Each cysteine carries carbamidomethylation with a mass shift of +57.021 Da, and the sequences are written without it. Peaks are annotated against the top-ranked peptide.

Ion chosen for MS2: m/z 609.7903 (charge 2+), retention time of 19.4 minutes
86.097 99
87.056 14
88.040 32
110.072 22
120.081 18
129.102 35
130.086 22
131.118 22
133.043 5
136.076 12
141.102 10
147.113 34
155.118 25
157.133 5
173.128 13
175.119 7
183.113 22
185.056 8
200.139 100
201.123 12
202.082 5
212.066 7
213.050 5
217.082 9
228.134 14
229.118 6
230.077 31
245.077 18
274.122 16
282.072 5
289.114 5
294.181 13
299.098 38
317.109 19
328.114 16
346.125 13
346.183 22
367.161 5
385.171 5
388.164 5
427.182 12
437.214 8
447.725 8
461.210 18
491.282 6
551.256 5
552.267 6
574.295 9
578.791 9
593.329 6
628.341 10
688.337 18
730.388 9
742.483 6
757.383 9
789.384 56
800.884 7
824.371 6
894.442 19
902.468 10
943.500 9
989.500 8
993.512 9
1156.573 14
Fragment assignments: 175.119: y1, 346.183: y3, 461.210: y4, 574.295: y5, 688.337: y6, 789.384: y7, 902.468: y8, 989.500: y9, 230.077: b2, 317.109: b3, 212.066: b2-H2O, 213.050: b2-NH3, 299.098: b3-H2O, 88.040: a1, 202.082: a2, 289.114: a3, 86.097: imm. L/I, 87.056: imm. N
Leading candidate: DNSITNIDNGR - 0.99
Theoretical neutral mass: 1217.5636 Da
Cleavages seen: 8 of 10
Protein's organism: Acetivibrio thermocellus
Order not fixed by the main ion series: D1-N2, N9-G10
Probable second peptide in the scan: NIDETVYVHEHSSGLK (3+), giving 147.113: y1, 228.134: b2, 491.282: y5, 628.341: y6, 757.383: y7, 894.442: y8, 993.512: y9, 1156.573: y10

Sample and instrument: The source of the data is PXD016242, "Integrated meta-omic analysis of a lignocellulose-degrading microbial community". Sample details: organism: SEM1b microbial consortium (Ruminiclostridium thermocellum, Coprothermobacter proteolyticus, Methanothermobacter thermautotrophicus and others); material: cells from culture; medium: spruce cellulose medium; time: 23 h. Digestion was done with trypsin. Spectra were recorded on Q Exactive using HCD fragmentation.